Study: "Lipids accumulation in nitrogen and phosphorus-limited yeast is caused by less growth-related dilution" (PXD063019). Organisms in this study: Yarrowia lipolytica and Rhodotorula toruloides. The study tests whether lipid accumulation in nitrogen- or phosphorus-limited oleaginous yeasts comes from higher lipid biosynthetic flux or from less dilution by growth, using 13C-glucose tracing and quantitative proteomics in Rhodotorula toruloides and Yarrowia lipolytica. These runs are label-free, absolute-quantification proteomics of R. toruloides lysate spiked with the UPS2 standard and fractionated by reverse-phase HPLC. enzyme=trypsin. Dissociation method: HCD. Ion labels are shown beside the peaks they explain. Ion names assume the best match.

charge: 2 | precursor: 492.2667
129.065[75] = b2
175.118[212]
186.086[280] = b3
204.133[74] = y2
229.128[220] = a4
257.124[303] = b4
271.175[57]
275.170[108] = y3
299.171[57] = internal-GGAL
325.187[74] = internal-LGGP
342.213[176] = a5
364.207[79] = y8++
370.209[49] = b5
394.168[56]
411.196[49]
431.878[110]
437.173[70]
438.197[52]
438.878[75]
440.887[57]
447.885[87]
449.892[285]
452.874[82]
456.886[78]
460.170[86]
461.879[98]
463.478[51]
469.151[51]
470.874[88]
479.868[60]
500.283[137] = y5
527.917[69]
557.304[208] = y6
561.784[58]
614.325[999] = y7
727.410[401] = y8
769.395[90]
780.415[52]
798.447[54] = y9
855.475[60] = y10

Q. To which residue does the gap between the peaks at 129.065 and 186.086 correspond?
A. Delta = 57.021; match: glycine (G) (residue mass 57.021).

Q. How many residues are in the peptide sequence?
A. Number of residues: 12.

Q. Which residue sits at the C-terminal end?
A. It is lysine (K).

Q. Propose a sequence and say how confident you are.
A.
1. AGGALGGPQAGK 0.99

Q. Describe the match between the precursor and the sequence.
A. Using the theoretical m/z of 492.2671, one obtains an error of -0.8 ppm.

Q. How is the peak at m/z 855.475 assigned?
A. The peak at m/z 855.475 is the ion y10, which here means the last 10 residues (GALGGPQAGK), charge 1+.